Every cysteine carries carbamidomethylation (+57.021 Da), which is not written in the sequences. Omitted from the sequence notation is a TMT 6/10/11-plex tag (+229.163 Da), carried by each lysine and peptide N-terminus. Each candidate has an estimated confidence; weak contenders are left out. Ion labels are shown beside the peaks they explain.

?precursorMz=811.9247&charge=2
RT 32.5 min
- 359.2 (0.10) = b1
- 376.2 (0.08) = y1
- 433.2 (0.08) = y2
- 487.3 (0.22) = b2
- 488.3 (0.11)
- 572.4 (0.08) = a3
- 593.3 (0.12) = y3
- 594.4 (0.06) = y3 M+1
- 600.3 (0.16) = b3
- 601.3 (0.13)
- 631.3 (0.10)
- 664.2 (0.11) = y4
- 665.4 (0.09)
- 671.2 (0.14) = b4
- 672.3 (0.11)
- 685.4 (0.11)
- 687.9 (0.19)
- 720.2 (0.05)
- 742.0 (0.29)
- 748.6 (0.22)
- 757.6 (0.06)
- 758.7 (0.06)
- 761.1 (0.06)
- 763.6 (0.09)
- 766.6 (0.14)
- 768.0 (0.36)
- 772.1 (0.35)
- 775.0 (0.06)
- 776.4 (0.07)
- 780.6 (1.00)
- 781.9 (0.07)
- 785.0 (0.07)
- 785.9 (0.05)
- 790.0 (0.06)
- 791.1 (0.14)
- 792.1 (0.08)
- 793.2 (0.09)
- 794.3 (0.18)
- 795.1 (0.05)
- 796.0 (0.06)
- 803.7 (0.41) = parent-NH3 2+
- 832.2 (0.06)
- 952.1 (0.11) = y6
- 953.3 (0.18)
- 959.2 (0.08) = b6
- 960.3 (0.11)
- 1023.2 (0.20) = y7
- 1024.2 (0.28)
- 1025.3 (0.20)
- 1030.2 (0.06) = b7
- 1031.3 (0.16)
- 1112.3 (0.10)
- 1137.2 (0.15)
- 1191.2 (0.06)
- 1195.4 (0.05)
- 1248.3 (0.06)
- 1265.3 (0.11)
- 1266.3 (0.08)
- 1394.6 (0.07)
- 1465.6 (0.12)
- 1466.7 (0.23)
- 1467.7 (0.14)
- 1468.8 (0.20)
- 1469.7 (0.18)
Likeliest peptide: EQIACQACGK [very strong, 99%]
PTMs: only the fixed ones; Error: +1.6 ppm; Bond coverage: 8 of 9; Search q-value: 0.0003

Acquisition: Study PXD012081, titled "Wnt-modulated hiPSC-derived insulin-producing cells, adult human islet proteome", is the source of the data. The sample was taken from Homo sapiens. Recorded for this sample: run type: fraction series; material: hiPSC-derived pancreatic endocrine cells and adult pancreatic islets (mixed in TMT pool); extract: basic pH reversed-phase peptide fraction. Proteins were cut into peptides with trypsin. Spectra were acquired by CID fragmentation; the instrument was Orbitrap Fusion. MS2 resolution: low (0.5 m/z tolerance).